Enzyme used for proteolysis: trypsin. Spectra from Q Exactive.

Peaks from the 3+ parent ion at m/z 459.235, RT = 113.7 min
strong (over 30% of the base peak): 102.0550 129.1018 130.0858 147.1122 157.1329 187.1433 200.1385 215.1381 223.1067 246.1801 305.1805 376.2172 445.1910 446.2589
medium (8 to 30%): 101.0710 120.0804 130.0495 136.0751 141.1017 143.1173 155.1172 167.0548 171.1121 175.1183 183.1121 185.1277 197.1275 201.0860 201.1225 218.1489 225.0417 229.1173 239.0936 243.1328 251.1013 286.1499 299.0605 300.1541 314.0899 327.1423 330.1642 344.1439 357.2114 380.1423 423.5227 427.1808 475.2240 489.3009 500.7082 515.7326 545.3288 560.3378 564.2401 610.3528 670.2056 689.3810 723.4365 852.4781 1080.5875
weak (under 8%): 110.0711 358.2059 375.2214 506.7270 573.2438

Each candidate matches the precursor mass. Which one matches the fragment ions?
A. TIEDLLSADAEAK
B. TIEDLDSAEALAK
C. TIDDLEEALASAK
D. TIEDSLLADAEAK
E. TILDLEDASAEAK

C, which is TIDDLEEALASAK. Ion types: b and y; matched: 3 for A, 4 for B, 10 for C, 3 for D and 3 for E.

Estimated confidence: near certain
Interpreted peaks: 102.06 (imm(E)) | 129.10 (y1-H2O) | 130.09 (y1-NH3) | 147.11 (y1) | 187.14 (a2) | 197.13 (b2-H2O) | 200.14 (y2-H2O) | 201.12 (y2-NH3) | 215.14 (b2) | 218.15 (y2) | 305.18 (y3) | 330.16 (b3) | 344.14 (internal IDD) | 358.21 (y4-H2O) | 376.22 (y4) | 427.18 (b4-H2O) | 445.19 (b4) | 489.30 (y5) | 560.34 (y6) | 689.38 (y7)